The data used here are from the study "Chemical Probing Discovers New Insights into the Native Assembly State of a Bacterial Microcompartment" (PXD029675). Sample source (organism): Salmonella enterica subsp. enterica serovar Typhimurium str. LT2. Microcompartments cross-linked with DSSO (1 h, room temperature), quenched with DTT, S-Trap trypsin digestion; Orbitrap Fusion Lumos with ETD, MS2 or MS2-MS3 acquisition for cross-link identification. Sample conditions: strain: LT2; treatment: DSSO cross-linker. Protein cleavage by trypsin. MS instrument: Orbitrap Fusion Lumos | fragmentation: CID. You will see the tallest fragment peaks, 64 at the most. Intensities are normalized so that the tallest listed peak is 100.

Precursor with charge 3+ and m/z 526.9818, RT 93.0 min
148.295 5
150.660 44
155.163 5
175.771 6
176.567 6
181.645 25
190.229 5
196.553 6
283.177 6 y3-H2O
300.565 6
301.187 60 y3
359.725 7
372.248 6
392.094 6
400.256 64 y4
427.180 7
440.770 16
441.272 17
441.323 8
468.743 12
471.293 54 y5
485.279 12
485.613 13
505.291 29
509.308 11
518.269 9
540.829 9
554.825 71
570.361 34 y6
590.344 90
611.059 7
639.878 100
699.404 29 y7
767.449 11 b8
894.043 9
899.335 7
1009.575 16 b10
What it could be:
- IPLGMLAAIEVAVPGK (highly likely)
Monoisotopic mass: 1577.9215 Da
Bonds covered: 6 of 15
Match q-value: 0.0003
Residues whose order the peaks leave open: I1-A8, P14-K16